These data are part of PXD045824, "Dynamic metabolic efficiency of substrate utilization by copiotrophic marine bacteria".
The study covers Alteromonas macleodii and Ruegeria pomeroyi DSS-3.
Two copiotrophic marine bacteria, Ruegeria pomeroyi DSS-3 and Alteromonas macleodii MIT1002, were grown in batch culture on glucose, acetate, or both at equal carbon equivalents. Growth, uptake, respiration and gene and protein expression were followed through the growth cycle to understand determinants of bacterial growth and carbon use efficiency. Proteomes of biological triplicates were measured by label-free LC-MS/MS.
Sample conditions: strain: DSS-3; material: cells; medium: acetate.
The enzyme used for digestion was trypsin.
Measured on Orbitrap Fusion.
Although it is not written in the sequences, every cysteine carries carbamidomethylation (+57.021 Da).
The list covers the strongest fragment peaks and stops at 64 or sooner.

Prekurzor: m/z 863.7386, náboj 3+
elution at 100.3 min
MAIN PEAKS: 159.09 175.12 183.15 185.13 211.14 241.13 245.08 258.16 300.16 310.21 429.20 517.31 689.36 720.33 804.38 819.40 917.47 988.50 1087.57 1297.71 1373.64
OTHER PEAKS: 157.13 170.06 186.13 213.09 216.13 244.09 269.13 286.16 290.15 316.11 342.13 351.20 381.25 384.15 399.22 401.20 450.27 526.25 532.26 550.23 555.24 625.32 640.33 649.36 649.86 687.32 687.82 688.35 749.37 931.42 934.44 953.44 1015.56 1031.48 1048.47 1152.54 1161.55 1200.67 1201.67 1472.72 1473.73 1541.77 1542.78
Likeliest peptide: WVDQGVGCSKVPDINDVGLMEDR
Confidence: very high
Formula: C109H173N31O38S2
Calculated mass: 2588.1999 Da
Bond coverage: 11 of 22
Protein: Malate synthase G (glcB, Q5LPK9)
Stretches of unproven order: W1-V2, D3-K10, P12-D13, G18-L19, M20-E21
Marked peaks: imm W = 159.09, y1 = 175.12, a2 = 258.16, b2 = 286.16, y2 = 290.15, y7-H2O++ = 401.20, y4 = 550.23, int. PDIND = 555.24, y12++ = 687.32, y12++ 13C = 687.82, y6 = 720.33, y7 = 819.40, y8 = 934.44, y9 = 1048.47, y21++ = 1152.54, y10 = 1161.55, y12 = 1373.64, y13 = 1472.72, y13 13C = 1473.73, b14 = 1541.77, b14 13C = 1542.78
Looks chimeric with: IADEPIVALDGDTAGLR (2+, m/z 863.45): b2 = 185.13, b3 = 300.16, b4 = 429.20, y5 = 517.31, b5 = 526.25, y7 = 689.36, y8 = 804.38, y9 = 917.47, y10 = 988.50, y11 = 1087.57, y13 = 1297.71